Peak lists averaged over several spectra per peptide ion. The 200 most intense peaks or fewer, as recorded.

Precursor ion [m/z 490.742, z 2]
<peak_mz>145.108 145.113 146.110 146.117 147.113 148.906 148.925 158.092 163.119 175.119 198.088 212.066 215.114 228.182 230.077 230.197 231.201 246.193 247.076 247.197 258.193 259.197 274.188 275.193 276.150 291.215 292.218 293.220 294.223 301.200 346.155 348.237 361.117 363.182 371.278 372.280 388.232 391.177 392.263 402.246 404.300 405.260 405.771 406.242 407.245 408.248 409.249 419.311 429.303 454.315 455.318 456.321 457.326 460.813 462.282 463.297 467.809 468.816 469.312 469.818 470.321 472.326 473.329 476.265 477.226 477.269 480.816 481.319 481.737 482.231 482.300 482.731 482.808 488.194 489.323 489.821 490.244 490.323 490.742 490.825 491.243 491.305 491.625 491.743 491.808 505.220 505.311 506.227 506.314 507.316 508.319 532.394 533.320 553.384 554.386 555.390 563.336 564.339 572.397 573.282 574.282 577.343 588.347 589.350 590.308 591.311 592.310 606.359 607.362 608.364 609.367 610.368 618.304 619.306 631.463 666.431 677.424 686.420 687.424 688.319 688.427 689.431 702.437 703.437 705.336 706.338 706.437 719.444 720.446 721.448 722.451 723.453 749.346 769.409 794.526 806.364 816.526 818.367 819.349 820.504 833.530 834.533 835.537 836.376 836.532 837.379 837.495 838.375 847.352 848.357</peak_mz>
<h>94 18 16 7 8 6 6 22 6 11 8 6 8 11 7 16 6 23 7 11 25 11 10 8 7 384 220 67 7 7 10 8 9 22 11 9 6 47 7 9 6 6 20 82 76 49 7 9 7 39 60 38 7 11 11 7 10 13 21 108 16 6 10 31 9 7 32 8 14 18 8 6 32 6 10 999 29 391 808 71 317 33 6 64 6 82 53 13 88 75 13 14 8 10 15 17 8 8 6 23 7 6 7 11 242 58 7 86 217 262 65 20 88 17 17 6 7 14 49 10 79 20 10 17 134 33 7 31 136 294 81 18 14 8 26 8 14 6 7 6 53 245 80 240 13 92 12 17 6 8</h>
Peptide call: (+144.10)-MDNLMGR
Probability: 0.99
PTMs: an iTRAQ 4-plex tag on the N-terminus | Calculated mass: 979.4701 Da | Matched intensity: 28%
Fragment assignments: {"145.108": "whole tag", "146.110": "whole tag isotope", "158.092": "y1-NH3", "175.119": "y1", "215.114": "y2-NH3", "276.150": "b1", "346.155": "y3-NH3", "363.182": "y3", "391.177": "b2", "476.265": "y4", "477.226": "a3", "477.269": "y4 isotope", "481.737": "p-H2O++", "482.231": "p-NH3++", "482.731": "p-NH3++ isotope", "488.194": "b3-NH3", "490.742": "p++", "491.243": "p++ isotope", "491.743": "p++ 2nd isotope", "505.220": "b3", "506.227": "b3 isotope", "573.282": "y5-NH3", "574.282": "y5-NH3 isotope", "590.308": "y5", "591.311": "y5 isotope", "592.310": "y5 2nd isotope", "618.304": "b4", "619.306": "b4 isotope", "705.336": "y6", "706.338": "y6 isotope", "749.346": "b5", "806.364": "b6"}

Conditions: The sample was taken from Plasmodium falciparum. Fragmentation: HCD.